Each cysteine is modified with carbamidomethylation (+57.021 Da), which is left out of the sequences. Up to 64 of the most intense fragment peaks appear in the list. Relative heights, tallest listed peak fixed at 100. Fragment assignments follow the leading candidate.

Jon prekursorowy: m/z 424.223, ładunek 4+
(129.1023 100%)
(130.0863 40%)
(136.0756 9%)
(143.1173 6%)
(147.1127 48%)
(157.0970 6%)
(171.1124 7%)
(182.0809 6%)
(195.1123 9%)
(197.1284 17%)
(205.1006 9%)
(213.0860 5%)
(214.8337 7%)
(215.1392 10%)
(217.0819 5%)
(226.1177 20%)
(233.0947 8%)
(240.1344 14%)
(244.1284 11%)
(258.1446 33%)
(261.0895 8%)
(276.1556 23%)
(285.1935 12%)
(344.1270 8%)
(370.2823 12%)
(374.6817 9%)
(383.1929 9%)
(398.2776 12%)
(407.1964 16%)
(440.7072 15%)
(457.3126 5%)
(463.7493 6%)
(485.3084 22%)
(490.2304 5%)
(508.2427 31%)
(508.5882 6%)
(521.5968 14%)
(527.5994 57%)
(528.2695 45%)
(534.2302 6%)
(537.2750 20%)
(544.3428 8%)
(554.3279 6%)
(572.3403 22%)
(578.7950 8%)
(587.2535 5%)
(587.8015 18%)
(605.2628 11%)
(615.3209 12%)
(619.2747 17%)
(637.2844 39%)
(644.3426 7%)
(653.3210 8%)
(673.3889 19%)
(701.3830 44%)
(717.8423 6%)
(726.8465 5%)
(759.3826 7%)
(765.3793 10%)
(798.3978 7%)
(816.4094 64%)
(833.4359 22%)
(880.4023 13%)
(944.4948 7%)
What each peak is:
  147.1127 y1
  407.1964 y3
  508.2427 y4
  637.2844 y5
  816.4094 b8
  644.3426 b12^2
  129.1023 y1-H2O
  130.0863 y1-NH3
  490.2304 y4-H2O
  619.2747 y5-H2O
  383.1929 b4-H2O
  798.3978 b8-H2O
  463.7493 b9-H2O^2
  765.3793 b14-H2O^2
  457.3126 KSKI internal
ID: DALTAEKSKIETEMK
How sure: leaning
Runners-up: DALTAEKSKIETMEK, doubtful
The peaks leave doubt about the order of one residue pair.

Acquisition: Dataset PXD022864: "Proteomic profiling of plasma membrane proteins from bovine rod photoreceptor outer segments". Species listed for the study: Bos taurus and Mus musculus. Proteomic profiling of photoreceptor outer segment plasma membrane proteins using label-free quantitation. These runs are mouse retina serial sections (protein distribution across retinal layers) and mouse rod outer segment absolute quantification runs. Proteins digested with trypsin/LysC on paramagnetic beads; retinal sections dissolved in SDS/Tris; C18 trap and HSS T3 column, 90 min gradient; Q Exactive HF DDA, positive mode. Conditions of this sample: material: retina serial section; section number: 5. Proteolysis was carried out with trypsin. Tandem mass spectra were obtained on Q Exactive HF by means of HCD fragmentation.